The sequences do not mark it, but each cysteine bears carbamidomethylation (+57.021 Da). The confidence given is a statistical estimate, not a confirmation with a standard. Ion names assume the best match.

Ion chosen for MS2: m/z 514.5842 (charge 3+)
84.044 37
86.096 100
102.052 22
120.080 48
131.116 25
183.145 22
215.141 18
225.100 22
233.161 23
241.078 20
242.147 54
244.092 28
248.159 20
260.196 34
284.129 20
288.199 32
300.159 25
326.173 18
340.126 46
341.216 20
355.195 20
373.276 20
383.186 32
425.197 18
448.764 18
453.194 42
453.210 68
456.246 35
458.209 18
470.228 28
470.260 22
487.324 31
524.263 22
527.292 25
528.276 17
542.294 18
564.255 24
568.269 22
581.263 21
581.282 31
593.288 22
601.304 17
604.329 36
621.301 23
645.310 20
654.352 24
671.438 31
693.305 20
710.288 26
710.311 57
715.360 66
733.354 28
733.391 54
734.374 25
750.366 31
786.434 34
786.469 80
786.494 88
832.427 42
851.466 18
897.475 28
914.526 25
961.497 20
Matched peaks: 248.16 -> y2 +TK, 604.33 -> y5 +NEI, 832.43 -> y7 +VE, 961.50 -> y8 +E, 225.10 -> b2 +HS, 340.13 -> b3 +D, 453.21 -> b4 +L, 581.26 -> b5 +Q, 710.31 -> b6 +E, 715.36 -> y6-H2O, 470.26 -> int(LQEV), 84.04 -> E-H2O immonium, 86.10 -> L/I immonium
Sequence: HSDLQEVENEITK - 99%
Elemental formula: C64H104N18O26
Residues the ladder does not order: H1-S2, V7-E8, N9-I11, T12-K13

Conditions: The sample was taken from Homo sapiens. Deep one-shot shotgun proteome profiling of an adult human dermal fibroblast cell line using a two-meter monolithic silica C18 capillary column without prefractionation. Triplicate measurements were merged to build a customised protein database for a project on iPS cells. Proteolytic enzyme: trypsin. MS instrument: TripleTOF 5600.